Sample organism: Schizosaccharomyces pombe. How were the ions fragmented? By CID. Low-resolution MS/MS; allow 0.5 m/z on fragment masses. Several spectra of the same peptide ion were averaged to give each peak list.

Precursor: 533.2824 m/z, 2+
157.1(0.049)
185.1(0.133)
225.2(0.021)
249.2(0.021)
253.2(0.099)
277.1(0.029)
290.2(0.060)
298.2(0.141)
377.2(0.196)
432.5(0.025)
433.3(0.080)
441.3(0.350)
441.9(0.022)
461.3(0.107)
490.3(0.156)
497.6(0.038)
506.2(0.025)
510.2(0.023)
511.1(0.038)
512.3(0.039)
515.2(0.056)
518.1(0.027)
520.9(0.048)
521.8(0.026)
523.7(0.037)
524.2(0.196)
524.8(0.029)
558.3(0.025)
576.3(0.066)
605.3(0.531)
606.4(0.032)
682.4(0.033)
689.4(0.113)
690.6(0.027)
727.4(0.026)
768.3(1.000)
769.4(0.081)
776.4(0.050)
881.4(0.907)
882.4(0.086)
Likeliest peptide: ALLYDLSDR
Probability: 99%
Calculated mass: 1064.5502 Da
Bond coverage: 6 of 8
Order not fixed by the main ion series: A1-L2, D8-R9
What each peak is: y6 = 768.3, y7 = 881.4, y5 = 605.3, y7^2+ = 441.3, y3 = 377.2, prec-H2O^2+ = 524.2, y4 = 490.3, b3 = 298.2, b2 = 185.1, b6 = 689.4, b4 = 461.3, y7 M+1 = 882.4, y6 M+1 = 769.4, a4 = 433.3, b5 = 576.3, y2 = 290.2, b7 = 776.4, y5 M+1 = 606.4, b6 M+1 = 690.6, b5-H2O = 558.3